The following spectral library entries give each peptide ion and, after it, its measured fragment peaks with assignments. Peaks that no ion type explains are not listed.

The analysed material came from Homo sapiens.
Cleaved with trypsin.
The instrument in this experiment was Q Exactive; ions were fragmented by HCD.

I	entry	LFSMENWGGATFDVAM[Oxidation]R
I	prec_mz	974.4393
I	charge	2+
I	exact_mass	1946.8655
#mz,I,Annotation
976.483,100,y10-64
1040.480,94,y10
120.081,53,immonium F
1162.559,40,y11-64
233.164,38,a2
175.119,36,y1
348.191,32,b3
983.460,32,y9
1276.614,30,y12-64
261.159,28,b2
919.458,27,y9-64
1340.614,24,y12
855.401,23,y7
330.181,23,b3-18
393.192,22,y3
475.231,21,y4-17
492.260,21,y4
348.122,19,int SME
//
Probability: 0.99

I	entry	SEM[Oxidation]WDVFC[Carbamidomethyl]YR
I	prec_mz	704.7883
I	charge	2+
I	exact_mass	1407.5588
#mz,I,Annotation
859.376,100,y6
1045.453,88,y7
645.282,74,y4
744.350,68,y5
217.082,33,b2
189.087,29,a2
498.214,26,y3
364.117,24,b3
306.126,24,int M[Oxidation]W-28
175.119,17,y1
449.149,17,int M[Oxidation]WD
1128.491,15,y8-64
334.121,12,int M[Oxidation]W
338.181,11,y2
159.092,11,immonium W
300.117,9,b3-64
1028.432,9,y7-17
120.081,9,immonium F
277.087,7,int EM[Oxidation]
136.076,7,immonium Y
346.106,7,b3-18
321.156,7,y2-17
308.106,5,int FC[Carbamidomethyl]
//
Probability: 0.99

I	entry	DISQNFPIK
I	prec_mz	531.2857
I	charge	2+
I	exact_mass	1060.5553
#mz,I,Annotation
201.123,100,a2
833.450,35,y7
357.249,23,y3
147.113,12,y1
229.118,9,b2
216.097,7,int SQ
618.358,6,y5
129.102,6,y1-18
504.318,5,y4
130.086,5,y1-17
330.140,5,int SQN
183.149,5,int PI-28
729.396,3,y6-17
211.143,3,int PI
477.210,3,int SQNF
746.420,3,y6
260.196,3,y2
816.421,2,y7-17
339.238,2,y3-18
120.081,2,immonium F
//
Probability: 0.99